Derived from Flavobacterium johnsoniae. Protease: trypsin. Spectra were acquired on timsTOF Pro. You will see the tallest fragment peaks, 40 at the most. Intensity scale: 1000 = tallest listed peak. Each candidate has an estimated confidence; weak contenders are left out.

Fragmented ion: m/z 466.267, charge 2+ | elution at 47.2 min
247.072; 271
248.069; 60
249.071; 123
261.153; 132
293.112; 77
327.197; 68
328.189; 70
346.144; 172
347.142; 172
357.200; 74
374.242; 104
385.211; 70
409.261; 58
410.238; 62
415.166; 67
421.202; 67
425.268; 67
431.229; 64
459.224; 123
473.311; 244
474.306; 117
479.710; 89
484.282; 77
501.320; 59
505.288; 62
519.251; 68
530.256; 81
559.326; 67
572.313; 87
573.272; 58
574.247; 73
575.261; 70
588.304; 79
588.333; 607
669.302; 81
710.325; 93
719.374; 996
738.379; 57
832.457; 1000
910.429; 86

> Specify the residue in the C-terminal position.
Residue: lysine (K).

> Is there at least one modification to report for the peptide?
No.

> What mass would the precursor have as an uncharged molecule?
The value is 930.519 Da, the product of (m/z − 1.00728) and 2.

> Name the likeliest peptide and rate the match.
1. VLMDVINK [99%]

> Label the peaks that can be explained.
247.072  MD internal
261.153  y_2
328.189  DVI internal
346.144  MDV internal
374.242  y_3
431.229  a_4
459.224  b_4
473.311  y_4
588.333  y_5
719.374  y_6
832.457  y_7

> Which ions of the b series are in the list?
b4.

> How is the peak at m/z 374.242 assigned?
m/z: 374.242 | Ion: y_3 | Description: the last 3 residues (INK), charge 1+

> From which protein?
UvrABC system protein A (BKM63_21685, A0A1J7CK40), residues 872 to 879 (other genes whose proteins hold it: 1).